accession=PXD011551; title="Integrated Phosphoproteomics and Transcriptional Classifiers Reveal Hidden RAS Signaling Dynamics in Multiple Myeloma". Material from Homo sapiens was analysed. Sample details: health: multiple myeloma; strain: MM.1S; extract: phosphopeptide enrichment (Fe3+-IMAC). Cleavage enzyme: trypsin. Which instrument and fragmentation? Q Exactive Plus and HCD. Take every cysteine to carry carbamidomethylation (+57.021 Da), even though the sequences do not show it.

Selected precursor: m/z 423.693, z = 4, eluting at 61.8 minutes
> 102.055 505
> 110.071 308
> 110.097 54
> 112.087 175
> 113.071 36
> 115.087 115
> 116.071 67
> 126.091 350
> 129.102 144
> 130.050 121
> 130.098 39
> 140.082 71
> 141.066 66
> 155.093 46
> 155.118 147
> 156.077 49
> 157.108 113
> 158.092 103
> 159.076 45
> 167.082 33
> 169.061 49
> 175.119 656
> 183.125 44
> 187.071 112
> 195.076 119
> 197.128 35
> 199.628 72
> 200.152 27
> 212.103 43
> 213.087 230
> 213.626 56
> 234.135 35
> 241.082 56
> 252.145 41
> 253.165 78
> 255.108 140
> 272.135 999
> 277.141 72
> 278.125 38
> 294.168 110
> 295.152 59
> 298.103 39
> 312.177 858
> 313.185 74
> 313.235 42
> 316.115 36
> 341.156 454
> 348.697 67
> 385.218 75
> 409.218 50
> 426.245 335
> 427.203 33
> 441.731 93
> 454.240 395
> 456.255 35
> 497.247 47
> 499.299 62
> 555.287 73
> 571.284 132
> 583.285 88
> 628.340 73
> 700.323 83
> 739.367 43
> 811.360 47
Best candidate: RDS(+79.97)LEEGELRDHR
ID confidence: 99%
Also possible: none in contention
Modified residues: phosphorylation on S3 | Molecular formula: C64H107N24O28P | Monoisotopic mass: 1690.7424 Da | Share of listed intensity explained: 63% | Organism: Homo sapiens | Stretches of unproven order: R1-D2, S3-E6, G7-E8, L9-R10
What each peak is: 102.055 (imm E), 110.071 (imm H), 112.087 (imm R-NH3), 157.108 (y(1)-H2O), 158.092 (y(1)-NH3), 159.076 (internal EG-CO), 169.061 (internal EG-H2O), 175.119 (y(1)), 187.071 (internal EG), 255.108 (b(2)-NH3), 272.135 (b(2)), 294.168 (y(2)-H2O), 295.152 (y(2)-NH3), 298.103 (internal EEG-H2O), 312.177 (y(2)), 316.115 (internal EEG), 341.156 (b(3)-H3PO4), 348.697 (y(5) 2+), 385.218 (internal LRD), 427.203 (y(3)), 441.731 (y(7) 2+), 454.240 (b(4)-H3PO4), 456.255 (internal GELR), 497.247 (y(8)-H2O 2+), 583.285 (b(5)-H3PO4)